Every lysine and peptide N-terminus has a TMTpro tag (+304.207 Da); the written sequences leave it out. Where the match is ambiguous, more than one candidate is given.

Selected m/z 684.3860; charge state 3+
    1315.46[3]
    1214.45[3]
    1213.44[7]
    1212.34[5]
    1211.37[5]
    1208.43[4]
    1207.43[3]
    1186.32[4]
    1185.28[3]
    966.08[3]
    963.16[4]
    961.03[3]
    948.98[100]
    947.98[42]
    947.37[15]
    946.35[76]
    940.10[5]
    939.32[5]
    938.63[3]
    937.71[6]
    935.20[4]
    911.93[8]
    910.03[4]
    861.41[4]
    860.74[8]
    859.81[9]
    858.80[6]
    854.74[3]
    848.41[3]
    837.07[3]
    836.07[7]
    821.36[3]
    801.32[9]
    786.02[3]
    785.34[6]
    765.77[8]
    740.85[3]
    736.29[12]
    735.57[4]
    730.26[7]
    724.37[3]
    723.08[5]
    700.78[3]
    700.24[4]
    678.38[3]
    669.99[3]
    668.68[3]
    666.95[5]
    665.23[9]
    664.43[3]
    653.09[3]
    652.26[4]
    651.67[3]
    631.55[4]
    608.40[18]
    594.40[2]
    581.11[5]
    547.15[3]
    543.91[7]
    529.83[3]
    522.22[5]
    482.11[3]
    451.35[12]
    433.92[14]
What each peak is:
m/z 482.11: y4+
m/z 652.26: y6+ +AV
m/z 433.92: b2++ +KE
m/z 608.40: b5++ +GYE
m/z 665.23: b6++ +L
m/z 736.29: b8++ +AA
Proposed sequence: KEGYELAAVSGYR, probability 99%
Mods: only the fixed ones
Theoretical neutral mass: 2050.1344 Da
Backbone bonds with an ion: 6 of 12

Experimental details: Sample organism: Bacillus phage SPO1. Experimental condition: material: phage-infected cell lysate; extract: soluble protein after heat treatment (PISA); multiplexed conditions: buffer control, 3′3′-cGAMP 200 µM, 3′3′-cGG 200 µM; heat gradient 48–58 °C. Digestion protease: trypsin. Recorded with CID fragmentation (instrument: Orbitrap Eclipse). Fragment masses are of low resolution, good to about 0.5 m/z.